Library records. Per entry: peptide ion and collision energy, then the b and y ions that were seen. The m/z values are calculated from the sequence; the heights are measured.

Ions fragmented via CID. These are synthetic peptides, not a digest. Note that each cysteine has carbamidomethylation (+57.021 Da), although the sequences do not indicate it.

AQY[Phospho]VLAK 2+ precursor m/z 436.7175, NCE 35
	moz = 147.1128 | ab = 3 | annotation = y1
	moz = 200.1030 | ab = 23 | annotation = b2
	moz = 218.1499 | ab = 7 | annotation = y2
	moz = 331.2340 | ab = 6 | annotation = y3
	moz = 401.1989 | ab = 22 | annotation = y6 2+
	moz = 430.3024 | ab = 10 | annotation = y4
	moz = 443.1326 | ab = 3 | annotation = b3
	moz = 542.2010 | ab = 4 | annotation = b4
	moz = 655.2851 | ab = 6 | annotation = b5
	moz = 673.3320 | ab = 100 | annotation = y5
	moz = 726.3222 | ab = 6 | annotation = b6
	moz = 801.3906 | ab = 2 | annotation = y6

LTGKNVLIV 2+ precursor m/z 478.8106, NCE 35
	moz = 215.1390 | ab = 5 | annotation = b2
	moz = 231.1703 | ab = 13 | annotation = y2
	moz = 344.2544 | ab = 1 | annotation = y3
	moz = 363.7291 | ab = 19 | annotation = b7 2+
	moz = 400.2554 | ab = 3 | annotation = b4
	moz = 420.2711 | ab = 100 | annotation = b8 2+
	moz = 613.3668 | ab = 5 | annotation = b6
	moz = 726.4509 | ab = 56 | annotation = b7
	moz = 742.4822 | ab = 10 | annotation = y7
	moz = 839.5349 | ab = 21 | annotation = b8

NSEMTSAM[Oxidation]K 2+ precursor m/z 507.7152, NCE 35
	moz = 147.1128 | ab = 8 | annotation = y1
	moz = 202.0822 | ab = 25 | annotation = b2
	moz = 277.1361 | ab = 9 | annotation = y5 2+
	moz = 294.1482 | ab = 6 | annotation = y2
	moz = 331.1248 | ab = 40 | annotation = b3
	moz = 365.1853 | ab = 11 | annotation = y3
	moz = 407.1777 | ab = 21 | annotation = y7 2+
	moz = 450.6937 | ab = 45 | annotation = y8 2+
	moz = 452.2173 | ab = 42 | annotation = y4
	moz = 462.1653 | ab = 43 | annotation = b4
	moz = 553.2650 | ab = 43 | annotation = y5
	moz = 563.2130 | ab = 15 | annotation = b5
	moz = 650.2450 | ab = 11 | annotation = b6
	moz = 684.3055 | ab = 91 | annotation = y6
	moz = 721.2821 | ab = 8 | annotation = b7
	moz = 813.3481 | ab = 100 | annotation = y7
	moz = 868.3175 | ab = 23 | annotation = b8
	moz = 900.3801 | ab = 11 | annotation = y8

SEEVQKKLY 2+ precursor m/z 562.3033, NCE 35
	moz = 182.0812 | ab = 5 | annotation = y1
	moz = 217.0819 | ab = 18 | annotation = b2
	moz = 295.1652 | ab = 14 | annotation = y2
	moz = 346.1245 | ab = 21 | annotation = b3
	moz = 389.7447 | ab = 7 | annotation = y6 2+
	moz = 415.2243 | ab = 3 | annotation = b7 2+
	moz = 423.2602 | ab = 12 | annotation = y3
	moz = 445.1929 | ab = 41 | annotation = b4
	moz = 454.2660 | ab = 41 | annotation = y7 2+
	moz = 471.7664 | ab = 100 | annotation = b8 2+
	moz = 518.7873 | ab = 5 | annotation = y8 2+
	moz = 551.3552 | ab = 10 | annotation = y4
	moz = 573.2515 | ab = 4 | annotation = b5
	moz = 679.4138 | ab = 13 | annotation = y5
	moz = 701.3464 | ab = 3 | annotation = b6
	moz = 778.4822 | ab = 15 | annotation = y6
	moz = 829.4414 | ab = 24 | annotation = b7
	moz = 907.5247 | ab = 11 | annotation = y7
	moz = 942.5255 | ab = 7 | annotation = b8

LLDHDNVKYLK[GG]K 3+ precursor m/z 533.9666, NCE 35
	moz = 227.1754 | ab = 12 | annotation = b2
	moz = 251.6710 | ab = 4 | annotation = y3 2+
	moz = 297.6477 | ab = 4 | annotation = b5 2+
	moz = 333.2027 | ab = 8 | annotation = y4 2+
	moz = 342.2024 | ab = 4 | annotation = b3
	moz = 354.6692 | ab = 1 | annotation = b6 2+
	moz = 389.2507 | ab = 31 | annotation = y2
	moz = 397.2502 | ab = 6 | annotation = y5 2+
	moz = 446.7844 | ab = 7 | annotation = y6 2+
	moz = 468.2509 | ab = 81 | annotation = b8 2+
	moz = 479.2613 | ab = 8 | annotation = b4
	moz = 502.3347 | ab = 61 | annotation = y3
	moz = 503.8058 | ab = 33 | annotation = y7 2+
	moz = 549.7825 | ab = 22 | annotation = b9 2+
	moz = 561.3193 | ab = 7 | annotation = y8 2+
	moz = 594.2882 | ab = 26 | annotation = b5
	moz = 606.3246 | ab = 37 | annotation = b10 2+
	moz = 629.8488 | ab = 26 | annotation = y9 2+
	moz = 665.3981 | ab = 96 | annotation = y4
	moz = 687.3622 | ab = 100 | annotation = y10 2+
	moz = 708.3311 | ab = 3 | annotation = b6
	moz = 727.3936 | ab = 37 | annotation = b11 2+
	moz = 743.9042 | ab = 94 | annotation = y11 2+
	moz = 807.3995 | ab = 3 | annotation = b7
	moz = 935.4945 | ab = 6 | annotation = b8
	moz = 1098.5579 | ab = 1 | annotation = b9
	moz = 1121.6313 | ab = 1 | annotation = y8

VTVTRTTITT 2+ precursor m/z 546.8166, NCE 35
	moz = 201.1234 | ab = 5 | annotation = b2
	moz = 221.1132 | ab = 26 | annotation = y2
	moz = 334.1973 | ab = 5 | annotation = y3
	moz = 401.2395 | ab = 2 | annotation = b4
	moz = 435.2449 | ab = 2 | annotation = y4
	moz = 436.7636 | ab = 6 | annotation = b8 2+
	moz = 446.7585 | ab = 8 | annotation = y8 2+
	moz = 487.2875 | ab = 51 | annotation = b9 2+
	moz = 497.2824 | ab = 5 | annotation = y9 2+
	moz = 536.2926 | ab = 2 | annotation = y5
	moz = 557.3406 | ab = 6 | annotation = b5
	moz = 658.3882 | ab = 8 | annotation = b6
	moz = 692.3937 | ab = 5 | annotation = y6
	moz = 759.4359 | ab = 21 | annotation = b7
	moz = 793.4414 | ab = 12 | annotation = y7
	moz = 872.5200 | ab = 100 | annotation = b8
	moz = 892.5098 | ab = 23 | annotation = y8
	moz = 973.5677 | ab = 12 | annotation = b9
	moz = 993.5575 | ab = 2 | annotation = y9

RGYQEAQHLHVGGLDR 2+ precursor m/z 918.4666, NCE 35
	moz = 460.2514 | ab = 4 | annotation = y4
	moz = 485.7281 | ab = 5 | annotation = b8 2+
	moz = 505.2518 | ab = 3 | annotation = b4
	moz = 517.2729 | ab = 8 | annotation = y5
	moz = 542.2701 | ab = 1 | annotation = b9 2+
	moz = 601.8231 | ab = 1 | annotation = y11 2+
	moz = 610.7996 | ab = 18 | annotation = b10 2+
	moz = 616.3413 | ab = 8 | annotation = y6
	moz = 634.2944 | ab = 22 | annotation = b5
	moz = 660.3338 | ab = 10 | annotation = b11 2+
	moz = 666.3444 | ab = 2 | annotation = y12 2+
	moz = 688.8445 | ab = 4 | annotation = b12 2+
	moz = 705.3315 | ab = 4 | annotation = b6
	moz = 717.3553 | ab = 7 | annotation = b13 2+
	moz = 730.3737 | ab = 2 | annotation = y13 2+
	moz = 753.4002 | ab = 14 | annotation = y7
	moz = 773.8973 | ab = 3 | annotation = b14 2+
	moz = 811.9053 | ab = 25 | annotation = y14 2+
	moz = 831.4108 | ab = 42 | annotation = b15 2+
	moz = 833.3900 | ab = 15 | annotation = b7
	moz = 840.4161 | ab = 23 | annotation = y15 2+
	moz = 866.4843 | ab = 11 | annotation = y8
	moz = 970.4490 | ab = 11 | annotation = b8
	moz = 1003.5432 | ab = 10 | annotation = y9
	moz = 1083.5330 | ab = 24 | annotation = b9
	moz = 1131.6018 | ab = 4 | annotation = y10
	moz = 1202.6389 | ab = 28 | annotation = y11
	moz = 1220.5919 | ab = 14 | annotation = b10
	moz = 1319.6604 | ab = 7 | annotation = b11
	moz = 1331.6815 | ab = 5 | annotation = y12
	moz = 1376.6818 | ab = 2 | annotation = b12
	moz = 1546.7874 | ab = 2 | annotation = b14
	moz = 1622.8033 | ab = 7 | annotation = y14
	moz = 1661.8143 | ab = 100 | annotation = b15
	moz = 1679.8248 | ab = 10 | annotation = y15

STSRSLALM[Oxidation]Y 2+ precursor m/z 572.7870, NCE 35
	moz = 182.0812 | ab = 3 | annotation = y1
	moz = 189.0870 | ab = 1 | annotation = b2
	moz = 329.1166 | ab = 46 | annotation = y2
	moz = 408.7323 | ab = 3 | annotation = b8 2+
	moz = 432.2201 | ab = 6 | annotation = b4
	moz = 442.2006 | ab = 33 | annotation = y3
	moz = 478.7471 | ab = 1 | annotation = y8 2+
	moz = 482.2500 | ab = 100 | annotation = b9 2+
	moz = 513.2377 | ab = 15 | annotation = y4
	moz = 519.2521 | ab = 2 | annotation = b5
	moz = 529.2710 | ab = 1 | annotation = y9 2+
	moz = 626.3218 | ab = 3 | annotation = y5
	moz = 632.3362 | ab = 27 | annotation = b6
	moz = 703.3734 | ab = 37 | annotation = b7
	moz = 713.3538 | ab = 3 | annotation = y6
	moz = 816.4574 | ab = 66 | annotation = b8
	moz = 869.4550 | ab = 2 | annotation = y7
	moz = 956.4870 | ab = 7 | annotation = y8
	moz = 963.4928 | ab = 16 | annotation = b9